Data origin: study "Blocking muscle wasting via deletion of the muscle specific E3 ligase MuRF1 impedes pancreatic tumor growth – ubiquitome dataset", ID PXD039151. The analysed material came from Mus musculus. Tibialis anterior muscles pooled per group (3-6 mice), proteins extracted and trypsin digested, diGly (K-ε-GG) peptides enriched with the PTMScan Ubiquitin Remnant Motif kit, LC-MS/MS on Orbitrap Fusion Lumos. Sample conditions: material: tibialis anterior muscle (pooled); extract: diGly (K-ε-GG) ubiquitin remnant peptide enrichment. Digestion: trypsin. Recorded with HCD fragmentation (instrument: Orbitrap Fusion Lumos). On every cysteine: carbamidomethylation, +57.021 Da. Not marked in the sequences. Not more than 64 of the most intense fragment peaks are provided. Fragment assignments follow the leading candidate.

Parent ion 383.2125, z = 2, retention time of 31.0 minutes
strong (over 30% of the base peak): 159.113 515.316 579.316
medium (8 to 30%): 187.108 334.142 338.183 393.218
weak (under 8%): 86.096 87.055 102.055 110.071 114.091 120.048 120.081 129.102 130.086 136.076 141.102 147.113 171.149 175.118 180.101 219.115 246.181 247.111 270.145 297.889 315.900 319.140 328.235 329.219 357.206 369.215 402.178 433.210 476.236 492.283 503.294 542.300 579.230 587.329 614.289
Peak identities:
y1-H2O 129.102
y1-NH3 130.086
y1 147.113
a2 159.113
b2 187.108
VM[Oxidation]-CO internal 219.115
y2 246.181
VM[Oxidation] internal 247.111
y3-CH4SO 329.219
SVM[Oxidation] internal 334.142
y3 393.218
VSVM[Oxidation] internal 433.210
y4 492.283
y5-CH4SO 515.316
y5 579.316
Interpretation: SVSVM[Oxidation]VK, probability 0.99
Formula: C32H60N8O11S | Calculated monoisotopic mass: 764.4102 Da | Matched intensity: 72% | Bond coverage: 5 of 6 | From protein: Titin (Ttn, A2ASS6) | Measured neutral mass: 764.410 Da